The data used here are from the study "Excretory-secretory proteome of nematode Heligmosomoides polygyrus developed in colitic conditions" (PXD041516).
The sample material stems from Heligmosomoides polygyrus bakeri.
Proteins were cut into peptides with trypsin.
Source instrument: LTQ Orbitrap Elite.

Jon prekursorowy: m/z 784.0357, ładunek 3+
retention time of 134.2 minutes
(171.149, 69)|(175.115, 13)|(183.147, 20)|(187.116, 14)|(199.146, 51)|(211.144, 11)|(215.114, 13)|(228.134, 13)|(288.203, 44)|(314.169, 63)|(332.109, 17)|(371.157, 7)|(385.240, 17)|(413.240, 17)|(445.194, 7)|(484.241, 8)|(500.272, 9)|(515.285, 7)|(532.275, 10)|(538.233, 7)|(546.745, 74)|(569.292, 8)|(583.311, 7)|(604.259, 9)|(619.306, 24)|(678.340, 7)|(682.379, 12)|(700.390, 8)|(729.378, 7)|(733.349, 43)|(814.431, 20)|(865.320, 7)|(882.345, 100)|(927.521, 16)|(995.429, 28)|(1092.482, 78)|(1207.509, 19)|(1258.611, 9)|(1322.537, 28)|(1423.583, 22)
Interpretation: VVDVSSLNLTDDPLC(mmts)NSEDLR (near certain, 99%)
Chemical formula: C96H160N26O38S2 | Intensity explained: 87% | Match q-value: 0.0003 | Taxon: Heligmosomoides polygyrus | Order not shown by the fragments: S6-L7, E18-D19, L20-R21
Peak annotations: 288.203 y2 | 532.275 y4 | 619.306 y5 | 733.349 y6 | 882.345 y7 | 995.429 y8 | 1092.482 y9 | 546.745 y9++ | 1207.509 y10 | 604.259 y10++ | 1322.537 y11 | 1423.583 y12 | 199.146 b2 | 314.169 b3 | 413.240 b4 | 500.272 b5 | 700.390 b7 | 814.431 b8 | 927.521 b9 | 1258.611 b12 | 865.320 y7-NH3 | 538.233 y9-NH3++ | 569.292 b6-H2O | 682.379 b7-H2O | 171.149 a2 | 211.144 PL internal | 228.134 LN internal | 332.109 TDD internal | 445.194 LTDD internal